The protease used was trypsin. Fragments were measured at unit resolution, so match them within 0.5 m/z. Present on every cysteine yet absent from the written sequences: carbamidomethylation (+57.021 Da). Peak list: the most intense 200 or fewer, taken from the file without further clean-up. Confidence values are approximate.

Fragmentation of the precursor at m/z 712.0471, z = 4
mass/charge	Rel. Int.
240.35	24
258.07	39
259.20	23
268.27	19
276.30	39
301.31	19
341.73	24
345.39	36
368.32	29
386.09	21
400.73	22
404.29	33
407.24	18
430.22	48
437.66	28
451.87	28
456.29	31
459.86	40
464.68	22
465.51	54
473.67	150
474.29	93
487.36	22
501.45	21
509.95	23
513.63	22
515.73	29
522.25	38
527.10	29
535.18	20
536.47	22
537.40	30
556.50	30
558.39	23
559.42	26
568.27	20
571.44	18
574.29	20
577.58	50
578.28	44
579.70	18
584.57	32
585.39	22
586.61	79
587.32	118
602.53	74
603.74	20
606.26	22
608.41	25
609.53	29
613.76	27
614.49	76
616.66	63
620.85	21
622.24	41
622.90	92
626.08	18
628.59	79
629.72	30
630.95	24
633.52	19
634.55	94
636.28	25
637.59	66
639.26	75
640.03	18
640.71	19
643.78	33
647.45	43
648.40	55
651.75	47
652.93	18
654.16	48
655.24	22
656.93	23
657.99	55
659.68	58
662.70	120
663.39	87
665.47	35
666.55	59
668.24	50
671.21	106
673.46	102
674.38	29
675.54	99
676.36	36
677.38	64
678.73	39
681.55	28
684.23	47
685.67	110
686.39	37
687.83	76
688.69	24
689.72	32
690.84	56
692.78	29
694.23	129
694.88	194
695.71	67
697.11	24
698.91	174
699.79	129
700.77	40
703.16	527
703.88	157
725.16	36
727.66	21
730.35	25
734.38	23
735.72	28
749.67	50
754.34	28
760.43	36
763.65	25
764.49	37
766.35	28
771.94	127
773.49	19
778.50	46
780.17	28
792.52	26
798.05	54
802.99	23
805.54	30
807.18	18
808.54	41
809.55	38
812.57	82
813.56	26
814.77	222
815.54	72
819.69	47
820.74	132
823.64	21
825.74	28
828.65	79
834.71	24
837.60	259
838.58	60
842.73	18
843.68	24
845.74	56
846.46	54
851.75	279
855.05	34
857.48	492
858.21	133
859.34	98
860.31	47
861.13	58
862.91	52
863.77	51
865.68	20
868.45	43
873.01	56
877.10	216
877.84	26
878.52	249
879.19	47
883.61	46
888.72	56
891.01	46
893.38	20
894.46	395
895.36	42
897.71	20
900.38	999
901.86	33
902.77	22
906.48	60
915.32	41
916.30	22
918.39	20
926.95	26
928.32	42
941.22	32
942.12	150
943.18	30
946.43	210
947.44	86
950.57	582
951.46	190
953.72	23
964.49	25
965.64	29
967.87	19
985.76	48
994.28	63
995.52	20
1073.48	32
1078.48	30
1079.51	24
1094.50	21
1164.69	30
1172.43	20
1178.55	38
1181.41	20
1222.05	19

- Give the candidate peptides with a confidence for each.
  GRENESGESPEPTQEGNEDRNEQQE
Est. probability: 0.99

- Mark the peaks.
  473.67 b9++, 673.46 b6+, 674.38 b6+ isotope, 685.67 b13++, 730.35 b7+, 771.94 b21+++, 814.77 b15++ or b22+++, 837.60 y14++, 857.48 b23+++, 946.43 b9+, 947.44 b9+ isotope, 950.57 y16++

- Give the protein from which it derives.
  CSD domain-containing protein (A0A8W8KDA9), residues 244 to 268 (other genes whose proteins hold it: 3).

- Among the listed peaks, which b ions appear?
  b6, b7, b9, b13, b21 and b23.

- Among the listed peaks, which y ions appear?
  y14 and y16.

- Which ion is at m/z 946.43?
  Identity of m/z 946.43: b9+ - the first 9 residues (GRENESGES), charge 1+.